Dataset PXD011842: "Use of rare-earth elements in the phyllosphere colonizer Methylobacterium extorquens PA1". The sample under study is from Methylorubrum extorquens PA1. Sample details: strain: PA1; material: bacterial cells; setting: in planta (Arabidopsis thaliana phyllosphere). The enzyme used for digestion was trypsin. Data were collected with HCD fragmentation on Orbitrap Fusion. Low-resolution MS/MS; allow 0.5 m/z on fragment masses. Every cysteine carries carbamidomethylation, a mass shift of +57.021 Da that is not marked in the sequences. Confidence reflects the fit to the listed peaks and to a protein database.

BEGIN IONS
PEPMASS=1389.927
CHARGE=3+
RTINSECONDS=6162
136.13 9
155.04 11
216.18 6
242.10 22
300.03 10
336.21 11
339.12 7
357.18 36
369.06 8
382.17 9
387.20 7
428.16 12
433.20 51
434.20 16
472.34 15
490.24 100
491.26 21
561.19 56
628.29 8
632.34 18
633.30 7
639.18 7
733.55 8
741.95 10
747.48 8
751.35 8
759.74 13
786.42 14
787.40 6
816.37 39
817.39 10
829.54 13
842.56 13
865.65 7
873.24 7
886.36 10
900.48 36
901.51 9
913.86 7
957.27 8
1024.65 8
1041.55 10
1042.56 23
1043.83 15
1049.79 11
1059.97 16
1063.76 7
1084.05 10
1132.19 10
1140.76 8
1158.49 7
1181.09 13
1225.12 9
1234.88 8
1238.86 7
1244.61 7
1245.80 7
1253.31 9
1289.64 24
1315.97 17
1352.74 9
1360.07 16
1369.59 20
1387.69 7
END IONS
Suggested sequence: AMGRPDSANPYEAGSQESLDWLEGFTADEPEPSAAGPSDD selected as M+1
Match confidence: 80%
Could also be: AMGRPDSANPYEAGSQ(+0.98)ESLDWLEGFTADEPEPSAAGPSDD (10%)
A deamidated peptide is hard to tell from a heavier isotope of the unmodified one.
Protein's organism: Methylorubrum extorquens
Ion assignments, taking the likeliest candidate: 136.13 [imm. Y] | 242.10 [b3-H2O] | 336.21 [y3] | 433.20 [y4] | 434.20 [y4 iso1] | 490.24 [y5] | 491.26 [y5 iso1] | 561.19 [y6] | 628.29 [b6] | 632.34 [y7] | 633.30 [y7 iso1] | 786.42 [b8] | 787.40 [b8 iso1] | 816.37 [y9] | 817.39 [y9 iso1] | 900.48 [b9] | 901.51 [b9 iso1] | 1042.56 [y11] | 1132.19 [b21 2+] | 1253.31 [b23 2+] | 1289.64 [b12]